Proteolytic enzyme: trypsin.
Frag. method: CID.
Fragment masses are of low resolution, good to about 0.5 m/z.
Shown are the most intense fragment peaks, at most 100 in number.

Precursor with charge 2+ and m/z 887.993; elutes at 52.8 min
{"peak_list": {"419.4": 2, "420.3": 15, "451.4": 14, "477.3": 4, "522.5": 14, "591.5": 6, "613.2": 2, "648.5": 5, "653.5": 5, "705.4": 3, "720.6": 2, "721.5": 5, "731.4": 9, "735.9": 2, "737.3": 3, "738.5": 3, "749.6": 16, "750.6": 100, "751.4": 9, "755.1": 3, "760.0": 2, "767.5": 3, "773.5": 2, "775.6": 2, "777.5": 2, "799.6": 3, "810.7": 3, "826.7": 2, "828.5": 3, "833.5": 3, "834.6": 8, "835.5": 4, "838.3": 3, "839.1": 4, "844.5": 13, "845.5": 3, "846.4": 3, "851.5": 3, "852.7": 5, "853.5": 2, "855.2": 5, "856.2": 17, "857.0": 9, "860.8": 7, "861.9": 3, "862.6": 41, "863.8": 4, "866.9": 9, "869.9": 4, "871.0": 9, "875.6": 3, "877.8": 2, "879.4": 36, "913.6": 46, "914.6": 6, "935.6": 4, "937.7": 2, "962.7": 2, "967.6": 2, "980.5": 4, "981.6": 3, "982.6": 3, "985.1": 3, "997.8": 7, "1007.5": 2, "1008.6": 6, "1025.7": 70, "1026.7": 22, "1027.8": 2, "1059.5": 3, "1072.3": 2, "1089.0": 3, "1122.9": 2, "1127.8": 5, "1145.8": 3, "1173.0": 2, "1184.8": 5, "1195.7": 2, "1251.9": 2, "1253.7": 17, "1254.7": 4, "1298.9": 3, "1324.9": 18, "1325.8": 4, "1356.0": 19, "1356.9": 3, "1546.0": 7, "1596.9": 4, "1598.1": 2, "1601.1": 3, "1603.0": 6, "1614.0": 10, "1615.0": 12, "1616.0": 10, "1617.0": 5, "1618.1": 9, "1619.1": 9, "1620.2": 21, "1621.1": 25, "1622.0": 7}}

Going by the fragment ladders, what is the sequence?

Since the precursor at m/z 887.993 has charge 2+, its neutral mass is 1773.971 Da.

y ions, from the C-terminus, starting at water plus a proton (19.018):
y1 451.4: +432.4 = K(+304.21)
y2 522.5: +71.1 = A
y3 653.5: +131.0 = M
y4 750.6: +97.1 = P
y5 913.6: +163.0 = Y
y6 1026.7: +113.1 = L/I
y7 1127.8: +101.1 = T
y8 1184.8: +57.0 = G
y10 1356.0: +171.2 = maybe G + N; order not shown
Delta (MH+ - last y): 419.0 = D with the terminal +304.21

b ladder from the N-terminus, baseline proton = 1.007:
b1 420.3: +419.3 = D with the terminal +304.21
b2 477.3: +57.0 = G
b3 591.5: +114.2 = N
b4 648.5: +57.0 = G
b5 749.6: +101.1 = T
b6 862.6: +113.0 = L/I
b7 1025.7: +163.1 = Y
b9 1253.7: +228.0 = maybe D + L/I, or E + V, or M + P, or N + N; order not shown
b10 1324.9: +71.2 = A
Going from the last b ion to the whole peptide (MH+ minus water): 432.1 = K(+304.21)

The peptide that matches is [TMTpro]-DGNGTIYPMAK[TMTpro], with a calculated mass of 1773.958 Da. The masses do not tell L from I, so that choice is not read from the ladders.

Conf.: confident, 99%
Peaks accounted for: y1 451.4, y2 522.5, y3 653.5, y4 750.6, y5 913.6, y6 1026.7, y7 1127.8, y8 1184.8, y10 1356.0, b1 420.3, b2 477.3, b3 591.5, b4 648.5, b5 749.6, b6 862.6, b7 1025.7, b9 1253.7, b10 1324.9, b5-H2O 731.4, b6-H2O 844.5, b7-NH3 1008.6, a5 721.5, a6 834.6, p-H2O++ 879.4, y4 iso1 751.4, b6 iso1 863.8, y5 iso1 914.6, y6 iso1 1027.8, b9 iso1 1254.7, b10 iso1 1325.8, y10 iso1 1356.9